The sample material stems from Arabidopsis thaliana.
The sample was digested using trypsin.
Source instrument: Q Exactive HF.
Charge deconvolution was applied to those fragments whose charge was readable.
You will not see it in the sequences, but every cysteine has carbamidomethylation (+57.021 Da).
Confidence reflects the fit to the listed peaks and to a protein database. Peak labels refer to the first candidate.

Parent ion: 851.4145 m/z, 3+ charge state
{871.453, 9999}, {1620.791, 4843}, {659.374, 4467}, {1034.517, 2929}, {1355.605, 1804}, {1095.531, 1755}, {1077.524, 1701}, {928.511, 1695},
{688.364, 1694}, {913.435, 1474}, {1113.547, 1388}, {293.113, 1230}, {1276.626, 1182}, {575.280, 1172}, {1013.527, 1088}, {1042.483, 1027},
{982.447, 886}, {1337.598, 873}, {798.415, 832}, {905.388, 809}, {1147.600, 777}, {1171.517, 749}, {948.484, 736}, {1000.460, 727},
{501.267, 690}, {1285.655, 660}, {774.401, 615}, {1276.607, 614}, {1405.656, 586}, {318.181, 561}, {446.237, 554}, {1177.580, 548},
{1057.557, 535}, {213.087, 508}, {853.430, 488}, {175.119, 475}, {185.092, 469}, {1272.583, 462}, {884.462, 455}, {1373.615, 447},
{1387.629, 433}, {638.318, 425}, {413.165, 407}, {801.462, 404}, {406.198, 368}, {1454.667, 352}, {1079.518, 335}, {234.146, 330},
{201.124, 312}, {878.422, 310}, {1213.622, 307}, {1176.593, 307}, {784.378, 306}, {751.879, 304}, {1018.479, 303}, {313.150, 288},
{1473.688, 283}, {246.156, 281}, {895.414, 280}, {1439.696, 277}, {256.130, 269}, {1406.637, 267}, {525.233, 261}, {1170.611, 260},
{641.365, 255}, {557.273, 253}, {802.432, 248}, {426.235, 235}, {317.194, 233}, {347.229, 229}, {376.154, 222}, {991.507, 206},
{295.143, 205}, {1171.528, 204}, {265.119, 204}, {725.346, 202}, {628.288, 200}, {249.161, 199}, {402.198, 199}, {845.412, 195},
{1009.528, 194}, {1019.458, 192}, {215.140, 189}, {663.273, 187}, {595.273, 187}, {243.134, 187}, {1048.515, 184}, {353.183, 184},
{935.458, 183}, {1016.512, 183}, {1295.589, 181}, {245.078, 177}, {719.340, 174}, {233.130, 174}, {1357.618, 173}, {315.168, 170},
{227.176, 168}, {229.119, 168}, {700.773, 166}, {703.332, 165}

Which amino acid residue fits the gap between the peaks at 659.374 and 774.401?
Gap 115.027: aspartate (D), residue mass 115.027.

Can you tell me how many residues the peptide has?
It contains 23 residues.

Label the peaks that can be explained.
185.092: int. PS, 201.124: int. SL, 213.087: int. PD, 215.140: int. EL-CO, 234.146: y2, 243.134: int. EL, 256.130: b3-H2O, 265.119: int. YE-CO, 293.113: int. YE, 295.143: int. PSQ-H2O, 313.150: int. PSQ, 315.168: int. SLN, 347.229: y3, 376.154: int. YPD, 402.198: int. SSLN, 406.198: int. IYE, 413.165: int. PDAE, 426.235: int. PSQL, 501.267: b5, 525.233: int. PDPSQ, 638.318: int. PDPSQL, 641.365: y6-H2O, 659.374: y6, 774.401: y7, 784.378: b8, 845.412: precursor-H2O³⁺, 871.453: y8, 895.414: b9-H2O, 913.435: b9, 982.447: b10-H2O, 1000.460: b10, 1016.512: y9-H2O, 1034.517: y9, 1095.531: b11-H2O, 1113.547: b11, 1147.600: y10, 1276.607: b12, 1276.626: precursor²⁺, 1387.629: b13-H2O, 1405.656: b13, 1439.696: y12

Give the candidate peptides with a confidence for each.
VSSLNPDAESIYELYPDPSQLSK 0.99

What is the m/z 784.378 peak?
The peak at m/z 784.378 is assigned to b8, which represents the first 8 residues (VSSLNPDA), charge 1+.